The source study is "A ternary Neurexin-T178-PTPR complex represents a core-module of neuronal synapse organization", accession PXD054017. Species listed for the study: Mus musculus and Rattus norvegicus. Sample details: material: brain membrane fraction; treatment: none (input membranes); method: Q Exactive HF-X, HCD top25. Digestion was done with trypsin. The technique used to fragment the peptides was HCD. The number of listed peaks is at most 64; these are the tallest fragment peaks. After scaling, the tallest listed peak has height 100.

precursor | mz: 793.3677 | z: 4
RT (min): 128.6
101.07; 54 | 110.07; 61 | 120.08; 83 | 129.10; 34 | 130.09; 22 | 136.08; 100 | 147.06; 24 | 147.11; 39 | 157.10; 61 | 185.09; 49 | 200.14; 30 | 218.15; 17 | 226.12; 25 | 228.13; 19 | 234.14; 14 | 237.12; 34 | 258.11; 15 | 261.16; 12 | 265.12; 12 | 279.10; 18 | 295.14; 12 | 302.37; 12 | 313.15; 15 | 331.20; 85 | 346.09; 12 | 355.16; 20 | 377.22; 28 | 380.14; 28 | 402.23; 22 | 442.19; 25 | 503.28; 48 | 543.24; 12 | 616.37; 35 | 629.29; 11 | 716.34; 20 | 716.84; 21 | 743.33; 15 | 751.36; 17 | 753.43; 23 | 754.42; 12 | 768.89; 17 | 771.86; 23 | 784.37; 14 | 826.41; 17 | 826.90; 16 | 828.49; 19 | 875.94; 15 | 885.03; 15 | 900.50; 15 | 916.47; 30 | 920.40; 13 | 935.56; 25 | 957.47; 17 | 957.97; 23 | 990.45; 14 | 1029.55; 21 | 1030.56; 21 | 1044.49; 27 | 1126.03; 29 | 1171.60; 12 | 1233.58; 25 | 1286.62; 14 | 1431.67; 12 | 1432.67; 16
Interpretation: SPQETYDVYC[Propionamide]YVDHLDGDVFHITAPSK (high)
Formula: C142H204N34O47S | Theoretical neutral mass: 3169.4339 Da | Explained intensity: 72% | Bond coverage: 20 of 26 | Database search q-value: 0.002 | Residues the ladder does not order: S1-P2, Y6-V8, H14-L15, G17-V19
Ions assigned: y1 +K 147.11, y2 +S 234.14, y3 +P 331.20, y4 +A 402.23, y5 +T 503.28, y6 +I 616.37, y7 +H 753.43, y7++ 377.22, y8 +F 900.50, y11 +GDV 1171.60, y12 +D 1286.62, y14++ +HL 768.89, y15++ +D 826.41, y16++ +V 875.94, y17++ +Y 957.47, y18++ +C[Propionamide] 1044.49, y19++ +Y 1126.03, b2 +SP 185.09, b3 +Q 313.15, b4 +E 442.19, b5 +T 543.24, b8 +YDV 920.40, y1-H2O 129.10, y1-NH3 130.09, b3-H2O 295.14, a2 157.10, int PQ 226.12, int TY-CO 237.12, int QE 258.11, int TY 265.12, int YD 279.10, int PQE 355.16, int TYD 380.14, immonium Q 101.07, immonium H 110.07, immonium F 120.08, immonium Y 136.08, y15++ isotope 826.90, y17++ isotope 957.97